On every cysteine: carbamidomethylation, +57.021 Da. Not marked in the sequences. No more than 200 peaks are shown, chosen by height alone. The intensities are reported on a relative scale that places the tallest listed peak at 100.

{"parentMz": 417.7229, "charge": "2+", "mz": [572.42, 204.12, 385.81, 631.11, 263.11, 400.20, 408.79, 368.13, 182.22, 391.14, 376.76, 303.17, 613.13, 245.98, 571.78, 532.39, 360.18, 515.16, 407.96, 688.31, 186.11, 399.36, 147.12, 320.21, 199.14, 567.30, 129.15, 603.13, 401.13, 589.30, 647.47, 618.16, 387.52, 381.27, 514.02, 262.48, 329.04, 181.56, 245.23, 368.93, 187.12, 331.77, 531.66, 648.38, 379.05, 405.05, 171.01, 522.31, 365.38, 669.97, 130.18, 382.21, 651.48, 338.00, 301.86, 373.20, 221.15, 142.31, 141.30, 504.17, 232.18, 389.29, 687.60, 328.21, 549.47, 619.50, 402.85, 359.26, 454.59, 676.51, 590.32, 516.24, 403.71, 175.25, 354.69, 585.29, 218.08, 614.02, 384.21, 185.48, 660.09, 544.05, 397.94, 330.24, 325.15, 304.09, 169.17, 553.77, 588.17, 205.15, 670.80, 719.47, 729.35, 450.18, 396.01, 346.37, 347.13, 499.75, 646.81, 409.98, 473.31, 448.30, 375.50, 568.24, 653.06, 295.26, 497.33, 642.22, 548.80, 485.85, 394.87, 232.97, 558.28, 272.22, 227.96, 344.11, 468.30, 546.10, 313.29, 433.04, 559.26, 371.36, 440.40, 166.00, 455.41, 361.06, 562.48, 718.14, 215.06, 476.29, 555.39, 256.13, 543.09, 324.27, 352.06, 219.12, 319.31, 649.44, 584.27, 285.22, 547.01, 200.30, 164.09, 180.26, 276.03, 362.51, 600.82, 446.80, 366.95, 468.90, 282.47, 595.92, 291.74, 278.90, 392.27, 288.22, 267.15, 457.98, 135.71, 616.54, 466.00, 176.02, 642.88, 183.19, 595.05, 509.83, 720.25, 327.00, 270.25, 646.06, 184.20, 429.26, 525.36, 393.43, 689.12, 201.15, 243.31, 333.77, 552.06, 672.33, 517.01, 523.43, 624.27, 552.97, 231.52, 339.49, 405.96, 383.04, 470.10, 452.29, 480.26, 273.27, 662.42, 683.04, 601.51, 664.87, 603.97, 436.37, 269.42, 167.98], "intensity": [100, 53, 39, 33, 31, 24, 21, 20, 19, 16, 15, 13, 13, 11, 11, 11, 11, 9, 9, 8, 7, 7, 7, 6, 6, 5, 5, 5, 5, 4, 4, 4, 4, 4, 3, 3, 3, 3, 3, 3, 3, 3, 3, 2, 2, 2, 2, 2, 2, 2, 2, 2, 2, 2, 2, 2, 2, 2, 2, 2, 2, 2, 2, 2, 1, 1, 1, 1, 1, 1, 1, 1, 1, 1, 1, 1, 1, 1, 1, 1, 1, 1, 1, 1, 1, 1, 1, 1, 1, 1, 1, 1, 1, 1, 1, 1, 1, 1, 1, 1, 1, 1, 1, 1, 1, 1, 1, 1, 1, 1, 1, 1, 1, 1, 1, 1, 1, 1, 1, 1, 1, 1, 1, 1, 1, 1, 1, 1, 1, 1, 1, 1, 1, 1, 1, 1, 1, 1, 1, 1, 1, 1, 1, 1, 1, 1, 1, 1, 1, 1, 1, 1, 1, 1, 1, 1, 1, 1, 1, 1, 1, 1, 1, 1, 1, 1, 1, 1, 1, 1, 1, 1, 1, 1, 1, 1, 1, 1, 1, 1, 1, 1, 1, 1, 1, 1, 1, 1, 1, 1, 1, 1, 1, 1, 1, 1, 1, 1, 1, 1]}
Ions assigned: 147.12 (y1 +K), 204.12 (y2 +G), 303.17 (y3 +V), 572.42 (y6 +GVL), 360.18 (y7^2+ +M[Oxidation]), 263.11 (b2 +DM[Oxidation]), 320.21 (b3 +G), 631.11 (b6 +VLV), 688.31 (b7 +G), 129.15 (y1-H2O), 186.11 (y2-H2O), 391.14 (a4), 515.16 (y5 or b5-NH3), 408.79 (precursor-H2O^2+), 689.12 (b7 isotope)
Peptide matches:
- DM[Oxidation]GVLVGK (0.99)
Modifications: oxidation on M2
Elemental formula: C35H63N9O12S
Precursor mass error: -0.5 ppm

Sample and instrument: The material is from Oryza sativa. Sample conditions: material: undifferentiated cultured cells; extract: tryptic digest; fraction: SCX fraction 1. The peptides result from digestion with trypsin. Note that the instrument was LTQ Orbitrap. Fragment masses are of low resolution, good to about 0.5 m/z.